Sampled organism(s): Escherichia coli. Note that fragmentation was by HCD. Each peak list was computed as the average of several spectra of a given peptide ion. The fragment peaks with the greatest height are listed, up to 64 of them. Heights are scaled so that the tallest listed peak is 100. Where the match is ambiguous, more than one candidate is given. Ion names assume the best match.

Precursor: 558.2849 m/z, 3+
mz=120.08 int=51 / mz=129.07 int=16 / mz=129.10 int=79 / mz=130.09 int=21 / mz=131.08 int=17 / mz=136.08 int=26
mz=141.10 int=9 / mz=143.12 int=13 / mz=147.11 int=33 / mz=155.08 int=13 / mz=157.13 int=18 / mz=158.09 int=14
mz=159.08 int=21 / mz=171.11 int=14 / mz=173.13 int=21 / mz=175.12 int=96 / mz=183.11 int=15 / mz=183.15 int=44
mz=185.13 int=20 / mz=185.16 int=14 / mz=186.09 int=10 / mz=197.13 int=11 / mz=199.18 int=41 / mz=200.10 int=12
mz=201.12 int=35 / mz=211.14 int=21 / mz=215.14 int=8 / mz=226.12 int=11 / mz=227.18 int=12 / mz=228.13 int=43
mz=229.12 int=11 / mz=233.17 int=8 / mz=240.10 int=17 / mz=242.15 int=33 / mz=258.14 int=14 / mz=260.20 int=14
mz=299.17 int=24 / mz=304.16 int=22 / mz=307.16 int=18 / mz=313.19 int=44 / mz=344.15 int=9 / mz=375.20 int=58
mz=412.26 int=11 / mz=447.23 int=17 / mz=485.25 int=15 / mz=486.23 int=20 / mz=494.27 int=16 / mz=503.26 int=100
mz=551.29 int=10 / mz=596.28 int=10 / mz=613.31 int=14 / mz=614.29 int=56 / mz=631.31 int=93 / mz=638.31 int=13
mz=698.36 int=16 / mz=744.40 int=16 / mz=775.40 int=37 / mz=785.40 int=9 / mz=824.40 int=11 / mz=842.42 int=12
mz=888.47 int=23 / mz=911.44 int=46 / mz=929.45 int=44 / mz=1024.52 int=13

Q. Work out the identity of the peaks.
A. y1 = 175.12, y2 = 304.16, y3 = 375.20, y4 = 503.26, y5 = 631.31, y6 = 744.40, b2 = 159.08, b3 = 258.14, b5 = 494.27, b6 = 551.29, b7 = 698.36, b8 = 785.40, b9 = 842.42, b10 = 929.45, y1-NH3 = 158.09, y4-H2O = 485.25, y4-NH3 = 486.23, y5-H2O = 613.31, y5-NH3 = 614.29, y5-H2O++ = 307.16, b9-H2O = 824.40, b10-H2O = 911.44, b11-H2O = 1024.52, a2 = 131.08, SL-CO internal = 173.13, SL-H2O internal = 183.11, QA internal = 200.10, SL internal = 201.12, LQ internal = 242.15, imm(F) = 120.08

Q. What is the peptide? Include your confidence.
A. TGVVHGFSGSLQQAER
Posterior probability: 99%
Alternatives: n/a

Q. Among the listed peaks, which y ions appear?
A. y1, y2, y3, y4, y5 and y6.

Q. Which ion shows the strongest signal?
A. The signal at m/z 503.26 corresponds to y4, namely the last 4 residues (QAER), charge 1+.